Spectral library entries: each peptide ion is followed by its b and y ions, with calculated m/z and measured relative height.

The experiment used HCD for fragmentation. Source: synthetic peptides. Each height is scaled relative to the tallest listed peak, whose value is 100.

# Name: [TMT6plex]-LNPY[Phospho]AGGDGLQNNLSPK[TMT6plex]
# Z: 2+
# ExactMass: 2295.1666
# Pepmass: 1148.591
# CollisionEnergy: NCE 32
m/z | Abund | Annotation
343.254 | 32 | b1
376.276 | 45 | y1
457.297 | 100 | b2
473.328 | 88 | y2
560.361 | 30 | y3
673.445 | 7 | y4
787.488 | 6 | y5
797.380 | 7 | b4
868.417 | 8 | b5
901.530 | 7 | y6
920.446 | 4 | y15 2+
925.438 | 3 | b6
1029.589 | 7 | y7
1097.487 | 23 | b8
1199.695 | 28 | y9
1267.592 | 6 | b10
1395.651 | 4 | b11
1428.764 | 5 | y12
1499.802 | 3 | y13
1509.694 | 4 | b12
1623.737 | 4 | b13
1736.821 | 6 | b14
1839.884 | 11 | y15
1953.927 | 4 | y16
$$$$

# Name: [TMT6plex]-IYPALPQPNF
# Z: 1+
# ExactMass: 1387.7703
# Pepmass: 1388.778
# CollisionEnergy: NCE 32
m/z | Abund | Annotation
280.129 | 3 | y2
343.254 | 39 | b1
377.182 | 48 | y3
506.318 | 66 | b2
602.293 | 17 | y5
603.370 | 9 | b3
674.407 | 98 | b4
715.377 | 4 | y6
787.492 | 100 | b5
883.467 | 7 | y8
884.544 | 3 | b6
1012.603 | 29 | b7
1046.531 | 6 | y9
$$$$

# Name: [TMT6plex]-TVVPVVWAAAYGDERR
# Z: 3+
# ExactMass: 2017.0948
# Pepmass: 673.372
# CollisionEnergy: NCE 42
m/z | Abund | Annotation
166.114 | 11 | y2 2+
175.119 | 30 | y1
230.635 | 12 | y3 2+
331.218 | 21 | b1
398.191 | 2 | y6 2+
430.286 | 41 | b2
433.709 | 3 | y7 2+
460.263 | 7 | y3
469.228 | 3 | y8 2+
504.746 | 2 | y9 2+
529.355 | 100 | b3
597.786 | 3 | y10 2+
626.407 | 6 | b4
632.311 | 2 | y5
725.476 | 37 | b5
745.381 | 3 | y13 2+
795.374 | 1 | y6
824.544 | 20 | b6
937.449 | 1 | y8
1008.486 | 1 | y9
$$$$

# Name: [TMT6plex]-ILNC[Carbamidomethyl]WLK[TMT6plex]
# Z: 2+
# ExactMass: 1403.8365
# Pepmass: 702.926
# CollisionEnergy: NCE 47
m/z | Abund | Annotation
343.254 | 100 | b1
376.276 | 60 | y1
456.338 | 33 | b2
489.360 | 27 | y2
570.381 | 26 | b3
675.439 | 8 | y3
730.412 | 14 | b4
835.470 | 5 | y4
916.491 | 3 | b5
949.513 | 3 | y5
1062.597 | 2 | y6
$$$$

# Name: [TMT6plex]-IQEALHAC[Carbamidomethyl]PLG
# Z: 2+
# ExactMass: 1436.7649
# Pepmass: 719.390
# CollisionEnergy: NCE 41
m/z | Abund | Annotation
189.123 | 6 | y2
286.176 | 16 | y3
343.254 | 14 | b1
446.207 | 3 | y4
461.271 | 22 | b6 2+
471.313 | 14 | b2
496.790 | 6 | b7 2+
576.805 | 2 | b8 2+
600.355 | 51 | b3
671.393 | 100 | b4
784.477 | 99 | b5
921.536 | 6 | b6
992.573 | 1 | b7
$$$$

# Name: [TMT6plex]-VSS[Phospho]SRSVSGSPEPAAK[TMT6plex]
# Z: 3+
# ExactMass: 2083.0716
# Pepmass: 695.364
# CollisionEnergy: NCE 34
m/z | Abund | Annotation
308.205 | 40 | y4 2+
329.239 | 11 | b1
376.276 | 48 | y1
413.705 | 7 | b5 2+
421.253 | 4 | y6 2+
447.313 | 20 | y2
457.221 | 5 | b6 2+
518.350 | 16 | y3
578.782 | 5 | b9 2+
615.403 | 100 | y4
622.298 | 5 | b10 2+
735.345 | 20 | b12 2+
744.445 | 6 | y5
751.412 | 41 | y13 2+
841.498 | 22 | y6
985.552 | 7 | y8
1072.584 | 8 | y9
$$$$